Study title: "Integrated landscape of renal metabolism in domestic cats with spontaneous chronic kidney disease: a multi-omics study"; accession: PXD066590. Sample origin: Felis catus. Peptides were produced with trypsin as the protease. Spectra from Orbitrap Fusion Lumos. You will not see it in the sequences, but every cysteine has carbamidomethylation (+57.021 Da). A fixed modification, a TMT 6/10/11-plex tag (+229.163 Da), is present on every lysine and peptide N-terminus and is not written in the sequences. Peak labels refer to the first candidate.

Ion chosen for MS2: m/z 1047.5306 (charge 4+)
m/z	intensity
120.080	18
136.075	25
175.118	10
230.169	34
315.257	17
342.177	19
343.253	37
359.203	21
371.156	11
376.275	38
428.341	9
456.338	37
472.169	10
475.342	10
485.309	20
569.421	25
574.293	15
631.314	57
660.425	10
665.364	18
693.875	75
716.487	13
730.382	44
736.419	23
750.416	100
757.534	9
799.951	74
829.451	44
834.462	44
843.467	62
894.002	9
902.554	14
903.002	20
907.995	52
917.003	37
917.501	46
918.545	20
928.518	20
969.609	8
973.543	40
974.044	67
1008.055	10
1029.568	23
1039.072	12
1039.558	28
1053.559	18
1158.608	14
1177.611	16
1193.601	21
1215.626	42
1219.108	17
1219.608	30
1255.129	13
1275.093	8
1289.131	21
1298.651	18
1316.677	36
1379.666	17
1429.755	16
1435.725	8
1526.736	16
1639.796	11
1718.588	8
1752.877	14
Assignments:
m/z 175.118: y1
m/z 359.203: y3
m/z 574.293: y6
m/z 631.314: y7
m/z 730.382: y8
m/z 829.451: y9
m/z 928.518: y10
m/z 1029.568: y11
m/z 1158.608: y12
m/z 1215.626: y13
m/z 1316.677: y14
m/z 1429.755: y15
m/z 343.253: b1
m/z 757.534: b3
m/z 969.609: b5
m/z 485.309: b5++
m/z 665.364: b8++
m/z 693.875: b9++
m/z 750.416: b10++
m/z 799.951: b11++
m/z 843.467: b12++
m/z 917.003: b13++
m/z 973.543: b14++
m/z 1053.559: b15++
m/z 1219.108: b18++
m/z 1379.666: b21++
m/z 342.177: y3-NH3
m/z 834.462: b12-H2O++
m/z 907.995: b13-H2O++
m/z 1289.131: b20-H2O++
m/z 315.257: a1
m/z 120.080: imm(F)
m/z 136.075: imm(Y)
m/z 230.169: tag ion
m/z 917.501: b13++ iso1
m/z 974.044: b14++ iso1
m/z 1219.608: b18++ iso1
Possible identities:
#1 IGKPDECAGIVSFLCSEDASYITGETVVVGGGTPSR, 99%
Chemical formula: C175[13C]8H294N44[15N]2O61S2
Theoretical neutral mass: 4186.0968 Da
From protein: Dehydrogenase/reductase SDR family member 4 (LOC101098145, A0ABI7ZVV6)